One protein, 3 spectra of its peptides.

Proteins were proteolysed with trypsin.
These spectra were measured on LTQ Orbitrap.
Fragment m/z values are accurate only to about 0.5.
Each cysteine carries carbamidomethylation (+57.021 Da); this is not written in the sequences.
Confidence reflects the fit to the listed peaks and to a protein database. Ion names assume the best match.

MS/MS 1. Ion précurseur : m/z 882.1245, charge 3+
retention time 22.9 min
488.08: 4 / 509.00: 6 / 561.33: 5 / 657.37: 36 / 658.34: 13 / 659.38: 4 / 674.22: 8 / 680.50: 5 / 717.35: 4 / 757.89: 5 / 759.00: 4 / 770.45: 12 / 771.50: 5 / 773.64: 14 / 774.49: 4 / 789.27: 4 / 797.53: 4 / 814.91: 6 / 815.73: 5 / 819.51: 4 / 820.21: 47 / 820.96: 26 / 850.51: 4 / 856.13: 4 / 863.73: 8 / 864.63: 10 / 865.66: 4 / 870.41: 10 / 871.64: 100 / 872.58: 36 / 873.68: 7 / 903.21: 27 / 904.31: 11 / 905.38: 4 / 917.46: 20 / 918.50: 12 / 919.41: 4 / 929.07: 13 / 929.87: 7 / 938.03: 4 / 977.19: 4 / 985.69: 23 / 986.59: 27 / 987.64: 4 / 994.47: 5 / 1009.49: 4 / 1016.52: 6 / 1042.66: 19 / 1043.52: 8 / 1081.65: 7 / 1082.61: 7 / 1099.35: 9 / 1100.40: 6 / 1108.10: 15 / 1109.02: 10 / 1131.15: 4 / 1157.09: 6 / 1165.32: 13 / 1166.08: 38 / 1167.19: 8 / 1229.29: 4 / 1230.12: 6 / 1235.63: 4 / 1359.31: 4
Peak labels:
| m/z | ion |
|---|---|
| 561.33 | b5 |
| 657.37 | y6 |
| 658.34 | y6 isotope |
| 674.22 | b6 |
| 680.50 | y12++ |
| 770.45 | y7 |
| 771.50 | y7 isotope |
| 773.64 | y13++ |
| 820.21 | y21+++ |
| 864.63 | b15++ |
| 871.64 | y15++ |
| 903.21 | b8 |
| 904.31 | b8 isotope |
| 917.46 | y8 |
| 918.50 | y8 isotope |
| 929.07 | y16++ or b16-H2O++ |
| 938.03 | b16++ |
| 985.69 | b17-H2O++ or y17++ |
| 994.47 | b17++ |
| 1016.52 | y9 |
| 1042.66 | y18++ |
| 1108.10 | y19++ |
| 1166.08 | y20++ |
| 1235.63 | b22++ |
Suggested sequence: SVKDMINDPVWNNDVFLPTVGKR [confident]

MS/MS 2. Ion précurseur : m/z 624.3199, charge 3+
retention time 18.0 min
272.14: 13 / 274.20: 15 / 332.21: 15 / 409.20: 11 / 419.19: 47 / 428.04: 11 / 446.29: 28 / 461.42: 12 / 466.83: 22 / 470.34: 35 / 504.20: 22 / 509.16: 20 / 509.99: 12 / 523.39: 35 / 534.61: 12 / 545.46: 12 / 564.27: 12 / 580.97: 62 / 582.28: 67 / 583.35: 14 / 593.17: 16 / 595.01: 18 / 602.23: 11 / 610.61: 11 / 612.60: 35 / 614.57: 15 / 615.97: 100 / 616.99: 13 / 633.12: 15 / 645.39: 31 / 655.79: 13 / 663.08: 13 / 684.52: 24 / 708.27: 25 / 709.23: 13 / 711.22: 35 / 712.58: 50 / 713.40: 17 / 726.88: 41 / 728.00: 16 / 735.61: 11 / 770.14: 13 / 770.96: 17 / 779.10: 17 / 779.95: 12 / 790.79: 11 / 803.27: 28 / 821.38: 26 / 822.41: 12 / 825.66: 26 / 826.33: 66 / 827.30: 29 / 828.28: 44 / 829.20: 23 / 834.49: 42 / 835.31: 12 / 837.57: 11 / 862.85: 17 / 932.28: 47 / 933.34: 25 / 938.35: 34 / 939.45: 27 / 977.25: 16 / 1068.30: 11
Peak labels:
| m/z | ion |
|---|---|
| 332.21 | y3 |
| 419.19 | y4 |
| 466.83 | b8++ |
| 470.34 | y8++ |
| 504.20 | b4 |
| 523.39 | b9++ |
| 580.97 | b10++ |
| 582.28 | y5 |
| 583.35 | y5 isotope |
| 645.39 | b11++ |
| 684.52 | y12++ |
| 711.22 | y6 |
| 726.88 | b12++ |
| 826.33 | y7 |
| 827.30 | y7 isotope |
| 834.49 | b14++ |
| 862.85 | b15++ |
Suggested sequence: YKIVEGLEIDEYSQGK [confident]

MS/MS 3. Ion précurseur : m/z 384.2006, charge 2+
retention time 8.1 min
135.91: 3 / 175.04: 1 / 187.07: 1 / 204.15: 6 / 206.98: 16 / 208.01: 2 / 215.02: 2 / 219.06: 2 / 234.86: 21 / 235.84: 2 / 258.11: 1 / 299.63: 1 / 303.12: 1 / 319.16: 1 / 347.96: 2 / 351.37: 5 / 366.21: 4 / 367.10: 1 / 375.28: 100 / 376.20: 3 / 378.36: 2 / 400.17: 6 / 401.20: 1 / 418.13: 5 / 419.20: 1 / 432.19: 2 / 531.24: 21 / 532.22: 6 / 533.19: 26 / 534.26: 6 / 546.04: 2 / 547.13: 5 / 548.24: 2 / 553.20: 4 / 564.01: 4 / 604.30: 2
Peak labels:
| m/z | ion |
|---|---|
| 204.15 | y2 |
| 206.98 | a2 |
| 234.86 | b2 |
| 375.28 | parent-H2O++ |
| 432.19 | y4 |
| 533.19 | y5 |
| 534.26 | y5 isotope |
| 546.04 | b5-H2O |
| 564.01 | b5 |
Suggested sequence: YATIDGK [confident]

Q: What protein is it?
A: Malate dehydrogenase (mdh, B2U705, Ralstonia pickettii).

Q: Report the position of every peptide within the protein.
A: YATIDGK (200-206), SVKDMINDPVWNNDVFLPTVGKR (207-229), YKIVEGLEIDEYSQGK (294-309).

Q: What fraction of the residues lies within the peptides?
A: Coverage 14% (46/328 residues).